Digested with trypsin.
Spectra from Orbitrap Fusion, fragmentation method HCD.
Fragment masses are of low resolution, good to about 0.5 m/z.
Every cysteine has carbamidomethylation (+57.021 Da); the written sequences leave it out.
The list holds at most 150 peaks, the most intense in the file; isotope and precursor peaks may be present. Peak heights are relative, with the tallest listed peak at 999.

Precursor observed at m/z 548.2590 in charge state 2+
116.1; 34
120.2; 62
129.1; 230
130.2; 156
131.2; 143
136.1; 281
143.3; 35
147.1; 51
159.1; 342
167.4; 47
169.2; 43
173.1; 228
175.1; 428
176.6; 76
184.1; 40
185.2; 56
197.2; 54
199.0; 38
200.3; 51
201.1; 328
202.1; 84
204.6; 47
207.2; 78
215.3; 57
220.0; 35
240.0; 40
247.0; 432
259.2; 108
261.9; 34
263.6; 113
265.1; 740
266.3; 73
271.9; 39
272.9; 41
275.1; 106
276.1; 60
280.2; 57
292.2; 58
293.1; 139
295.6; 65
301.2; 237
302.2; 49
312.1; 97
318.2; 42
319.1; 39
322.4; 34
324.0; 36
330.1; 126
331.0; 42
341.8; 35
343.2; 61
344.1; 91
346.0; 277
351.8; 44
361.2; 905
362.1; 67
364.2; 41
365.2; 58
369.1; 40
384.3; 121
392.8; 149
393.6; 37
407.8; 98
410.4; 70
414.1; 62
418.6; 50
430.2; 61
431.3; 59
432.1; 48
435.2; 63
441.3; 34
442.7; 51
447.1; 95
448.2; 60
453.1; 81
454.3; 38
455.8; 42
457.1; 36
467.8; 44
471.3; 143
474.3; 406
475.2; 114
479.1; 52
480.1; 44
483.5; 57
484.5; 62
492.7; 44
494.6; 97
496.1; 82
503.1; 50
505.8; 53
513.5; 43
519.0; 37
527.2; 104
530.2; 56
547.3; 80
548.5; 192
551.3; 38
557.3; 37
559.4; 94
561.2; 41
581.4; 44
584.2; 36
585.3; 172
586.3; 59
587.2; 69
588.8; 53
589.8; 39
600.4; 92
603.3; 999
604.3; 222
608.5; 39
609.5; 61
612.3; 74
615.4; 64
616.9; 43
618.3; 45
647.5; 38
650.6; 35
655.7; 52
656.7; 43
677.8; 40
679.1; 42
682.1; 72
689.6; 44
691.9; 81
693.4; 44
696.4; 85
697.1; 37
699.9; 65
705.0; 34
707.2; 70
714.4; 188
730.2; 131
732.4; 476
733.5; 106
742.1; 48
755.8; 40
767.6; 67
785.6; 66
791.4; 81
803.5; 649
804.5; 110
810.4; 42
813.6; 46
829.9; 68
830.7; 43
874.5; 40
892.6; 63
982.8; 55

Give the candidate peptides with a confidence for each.
EYAEEIWR
Probability: 0.99

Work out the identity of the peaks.
136.1 is immonium Y, 159.1 is immonium W, 175.1 is y1, 265.1 is a2, 275.1 is b2-H2O, 293.1 is b2, 344.1 is y2-NH3, 361.2 is y2, 362.1 is y2 iso1, 364.2 is b3, 474.3 is y3, 475.2 is y3 iso1, 585.3 is y4-H2O, 603.3 is y4, 604.3 is y4 iso1, 714.4 is y5-H2O, 732.4 is y5, 733.5 is y5 iso1, 803.5 is y6, 804.5 is y6 iso1

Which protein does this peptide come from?
Alpha-1,4 glucan phosphorylase (KEC54_11605, A0AAX3WPY8), residues 833 to 840 (not unique: other genes encoding it, 2).